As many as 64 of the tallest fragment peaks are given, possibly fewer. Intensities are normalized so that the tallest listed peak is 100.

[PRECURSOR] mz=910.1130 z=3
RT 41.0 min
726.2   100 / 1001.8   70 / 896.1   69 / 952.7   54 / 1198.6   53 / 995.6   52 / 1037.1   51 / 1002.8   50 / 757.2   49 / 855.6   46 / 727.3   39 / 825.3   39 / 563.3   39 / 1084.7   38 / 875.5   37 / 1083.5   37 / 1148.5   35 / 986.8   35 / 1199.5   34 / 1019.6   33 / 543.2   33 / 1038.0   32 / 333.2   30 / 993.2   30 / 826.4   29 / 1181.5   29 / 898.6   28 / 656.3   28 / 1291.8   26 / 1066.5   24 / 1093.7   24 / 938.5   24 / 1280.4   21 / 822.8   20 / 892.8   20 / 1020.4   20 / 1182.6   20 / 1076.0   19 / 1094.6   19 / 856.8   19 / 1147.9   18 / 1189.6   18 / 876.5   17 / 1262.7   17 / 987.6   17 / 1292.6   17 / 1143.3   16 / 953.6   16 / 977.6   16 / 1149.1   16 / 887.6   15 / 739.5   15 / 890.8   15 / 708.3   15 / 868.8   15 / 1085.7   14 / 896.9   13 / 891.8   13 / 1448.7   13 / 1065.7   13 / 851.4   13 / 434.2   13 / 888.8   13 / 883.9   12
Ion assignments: 726.2 = y6, 1001.8 = b19²⁺, 896.1 = b17²⁺, 952.7 = b18²⁺, 1198.6 = b22²⁺, 995.6 = y9, 1037.1 = y19²⁺, 757.2 = b7, 855.6 = y16²⁺, 727.3 = y6 13C, 825.3 = y7, 563.3 = y5, 1083.5 = b20²⁺, 1148.5 = b10, 986.8 = y18²⁺, 1019.6 = b9, 543.2 = b5, 333.2 = y3, 993.2 = b19-H2O²⁺, 1181.5 = y11, 656.3 = b6, 1291.8 = b24²⁺, 1066.5 = y10, 1093.7 = y20²⁺, 938.5 = y8, 1020.4 = b9 13C, 1182.6 = y11 13C, 1147.9 = b21²⁺, 1189.6 = b22-H2O²⁺, 1262.7 = b11, 1143.3 = y21²⁺, 977.6 = y18-H2O²⁺ or y9-H2O, 708.3 = y6-H2O, 1448.7 = b13, 434.2 = y4
Best candidate: DVTQVLTYVENGEVDAGLVYETDAK
Chance of being right: 99%
Modified residues: none
Molecular formula: C119H186N28O45
Precursor neutral mass: 2727.317 Da
Stretches of unproven order: D1-Q4, Y8-V9, G12-E13, D23-A24

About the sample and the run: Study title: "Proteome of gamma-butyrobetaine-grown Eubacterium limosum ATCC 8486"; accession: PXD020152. Species sampled: Eubacterium limosum. Cells lysed (RIPA, urea/thiourea), TCA precipitated, reduced, alkylated, trypsin digested; online 2D LC (high-pH C18 in 8 fractions, then low-pH C18) on Orbitrap Fusion, data-dependent MS/MS. The sample: strain: ATCC 8486; genome: CP019962.1; material: cells; treatment: gamma-butyrobetaine as growth substrate; dose: 50 mM; medium: defined anaerobic low salt medium. Protein digestion was performed with trypsin. The experiment used Orbitrap Fusion as its mass spectrometer. Expect fragment mass errors of up to 0.5 m/z.